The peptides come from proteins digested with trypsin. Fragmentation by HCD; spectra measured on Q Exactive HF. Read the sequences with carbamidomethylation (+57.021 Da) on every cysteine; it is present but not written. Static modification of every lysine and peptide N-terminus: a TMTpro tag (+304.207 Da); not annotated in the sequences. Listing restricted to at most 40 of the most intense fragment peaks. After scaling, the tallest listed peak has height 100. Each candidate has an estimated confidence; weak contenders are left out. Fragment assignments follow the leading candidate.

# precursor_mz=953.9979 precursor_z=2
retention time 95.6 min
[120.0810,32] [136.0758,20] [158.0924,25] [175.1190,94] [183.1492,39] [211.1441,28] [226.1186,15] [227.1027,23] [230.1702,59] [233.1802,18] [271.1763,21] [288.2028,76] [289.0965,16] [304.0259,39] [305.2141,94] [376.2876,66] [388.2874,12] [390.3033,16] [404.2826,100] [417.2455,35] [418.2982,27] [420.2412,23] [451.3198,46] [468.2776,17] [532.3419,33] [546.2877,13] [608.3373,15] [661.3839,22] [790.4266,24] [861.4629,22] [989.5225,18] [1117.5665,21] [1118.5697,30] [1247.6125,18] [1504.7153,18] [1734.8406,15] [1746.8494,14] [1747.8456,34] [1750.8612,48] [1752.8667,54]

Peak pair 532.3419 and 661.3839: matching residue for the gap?
The residue mass of glutamate (E) is 129.0426, which matches the gap of 129.0420.

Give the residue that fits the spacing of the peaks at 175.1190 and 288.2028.
Observed 113.0838, residue mass 113.0841, matched to leucine or isoleucine (L/I).

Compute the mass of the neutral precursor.
1905.981 Da, i.e. (m/z − 1.00728) × 2.

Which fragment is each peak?
175.1190 y1 +R; 288.2028 y2 +L; 417.2455 y3 +E; 546.2877 y4 +E; 1117.5665 y9; 404.2826 b1 +V; 532.3419 b2 +Q; 661.3839 b3 +E; 790.4266 b4 +E; 861.4629 b5 +A; 989.5225 b6 +Q; 158.0924 y1-NH3; 271.1763 y2-NH3; 376.2876 a1; 289.0965 internal QC; 305.2141 whole tag

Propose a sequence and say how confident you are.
{"VQEEAQCLVEELR": "very high, 99%"}

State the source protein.
Cytochrome P450 2C7 (Cyp2c7, P05179), residues 145 to 157 (shared; other genes: 5).